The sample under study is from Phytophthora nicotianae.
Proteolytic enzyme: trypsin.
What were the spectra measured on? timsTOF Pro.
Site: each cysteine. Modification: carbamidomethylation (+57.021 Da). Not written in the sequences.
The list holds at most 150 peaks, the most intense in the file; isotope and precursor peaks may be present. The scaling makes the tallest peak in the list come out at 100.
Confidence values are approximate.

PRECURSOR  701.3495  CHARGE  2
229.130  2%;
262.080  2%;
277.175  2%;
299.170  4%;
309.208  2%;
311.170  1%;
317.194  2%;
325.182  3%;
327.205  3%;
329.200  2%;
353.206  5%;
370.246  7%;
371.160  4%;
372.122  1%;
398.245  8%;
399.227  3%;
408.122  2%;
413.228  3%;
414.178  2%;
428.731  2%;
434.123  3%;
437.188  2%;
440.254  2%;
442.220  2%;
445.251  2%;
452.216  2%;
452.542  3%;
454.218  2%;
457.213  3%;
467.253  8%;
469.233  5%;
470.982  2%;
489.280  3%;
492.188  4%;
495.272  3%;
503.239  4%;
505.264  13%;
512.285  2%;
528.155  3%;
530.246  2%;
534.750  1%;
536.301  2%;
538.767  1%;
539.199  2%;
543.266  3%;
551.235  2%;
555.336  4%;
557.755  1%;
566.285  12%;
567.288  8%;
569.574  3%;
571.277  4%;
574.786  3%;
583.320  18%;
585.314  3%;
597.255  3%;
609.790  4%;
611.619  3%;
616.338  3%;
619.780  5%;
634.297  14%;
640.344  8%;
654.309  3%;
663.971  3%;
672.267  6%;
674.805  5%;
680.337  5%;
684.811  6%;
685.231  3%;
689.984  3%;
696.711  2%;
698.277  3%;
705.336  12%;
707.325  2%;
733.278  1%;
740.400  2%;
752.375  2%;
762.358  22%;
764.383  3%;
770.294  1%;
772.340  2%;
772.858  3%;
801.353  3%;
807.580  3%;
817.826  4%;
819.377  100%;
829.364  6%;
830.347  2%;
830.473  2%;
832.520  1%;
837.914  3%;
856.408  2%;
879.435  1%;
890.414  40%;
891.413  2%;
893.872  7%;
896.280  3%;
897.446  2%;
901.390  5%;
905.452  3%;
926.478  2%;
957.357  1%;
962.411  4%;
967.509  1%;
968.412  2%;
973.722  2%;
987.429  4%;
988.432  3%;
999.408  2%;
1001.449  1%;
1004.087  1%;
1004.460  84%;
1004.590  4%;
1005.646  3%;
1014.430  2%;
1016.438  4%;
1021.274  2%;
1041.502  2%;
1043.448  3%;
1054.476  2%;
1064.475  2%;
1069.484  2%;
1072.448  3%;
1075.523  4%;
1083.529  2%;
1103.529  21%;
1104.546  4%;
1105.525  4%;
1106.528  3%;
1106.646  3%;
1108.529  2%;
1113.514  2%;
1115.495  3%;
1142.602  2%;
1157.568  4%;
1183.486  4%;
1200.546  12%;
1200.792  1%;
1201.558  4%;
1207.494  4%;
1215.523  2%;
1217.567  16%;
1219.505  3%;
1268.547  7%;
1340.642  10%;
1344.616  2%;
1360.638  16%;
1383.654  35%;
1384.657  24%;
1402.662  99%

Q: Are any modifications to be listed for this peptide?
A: No, nothing to report.

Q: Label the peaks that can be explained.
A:
- y3 +AAR, 317.194
- y5 +GM, 505.264
- y6 +E, 634.297
- y7 +A, 705.336
- y8 +G, 762.358
- y9 +G, 819.377
- y10 +A, 890.414
- y11 +N, 1004.460
- y12 +V, 1103.529
- y13 +N, 1217.567
- b3 +ALN, 299.170
- b4 +V, 398.245
- b5 +N, 512.285
- b6 +A, 583.320
- b7 +G, 640.344
- b10 +GAE, 897.446
- y2-NH3, 229.130
- y11-NH3, 987.429
- y12-H2O++, 543.266
- y13-NH3, 1200.546
- b6-NH3, 566.285
- b8-NH3, 680.337
- b10-H2O, 879.435
- a4, 370.246
- int(LNV), 327.205
- b6-NH3 isotope, 567.288
- y10 isotope, 891.413
- y11-NH3 isotope, 988.432
- y13-NH3 isotope, 1201.558

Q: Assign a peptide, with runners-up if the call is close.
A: ALNVNAGGAEGMAAR - secure